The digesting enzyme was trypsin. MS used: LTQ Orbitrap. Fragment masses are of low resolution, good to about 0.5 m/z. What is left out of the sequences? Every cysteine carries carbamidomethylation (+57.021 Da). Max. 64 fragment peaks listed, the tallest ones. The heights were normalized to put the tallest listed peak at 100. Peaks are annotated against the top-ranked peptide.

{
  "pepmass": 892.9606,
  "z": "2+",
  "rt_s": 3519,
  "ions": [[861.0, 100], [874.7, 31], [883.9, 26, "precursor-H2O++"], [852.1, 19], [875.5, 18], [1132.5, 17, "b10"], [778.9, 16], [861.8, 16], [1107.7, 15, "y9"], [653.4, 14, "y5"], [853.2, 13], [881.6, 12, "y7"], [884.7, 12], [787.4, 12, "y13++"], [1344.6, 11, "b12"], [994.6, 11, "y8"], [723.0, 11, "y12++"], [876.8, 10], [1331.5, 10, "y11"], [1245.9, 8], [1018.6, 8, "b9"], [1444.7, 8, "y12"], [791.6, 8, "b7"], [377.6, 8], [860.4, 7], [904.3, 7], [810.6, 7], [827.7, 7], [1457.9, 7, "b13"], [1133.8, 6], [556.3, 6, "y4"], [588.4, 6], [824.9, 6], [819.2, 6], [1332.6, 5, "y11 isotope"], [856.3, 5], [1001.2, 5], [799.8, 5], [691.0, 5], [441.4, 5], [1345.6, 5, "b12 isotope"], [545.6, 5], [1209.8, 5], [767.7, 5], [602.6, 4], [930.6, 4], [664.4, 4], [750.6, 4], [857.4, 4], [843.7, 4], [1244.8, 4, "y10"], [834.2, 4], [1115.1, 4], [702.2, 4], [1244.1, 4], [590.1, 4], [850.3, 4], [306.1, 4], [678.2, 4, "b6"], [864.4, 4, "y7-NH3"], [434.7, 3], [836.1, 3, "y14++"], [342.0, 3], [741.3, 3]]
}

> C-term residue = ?
That is arginine (R).

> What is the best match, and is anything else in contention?
NPEISHLLNNPDIM[Oxidation]R[Label:13C(6)] [confident, 99%]

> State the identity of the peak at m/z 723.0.
The ion y12++ accounts for m/z 723.0: the last 12 residues (ISHLLNNPDIMR), charge 2+.

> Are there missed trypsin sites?
No, none.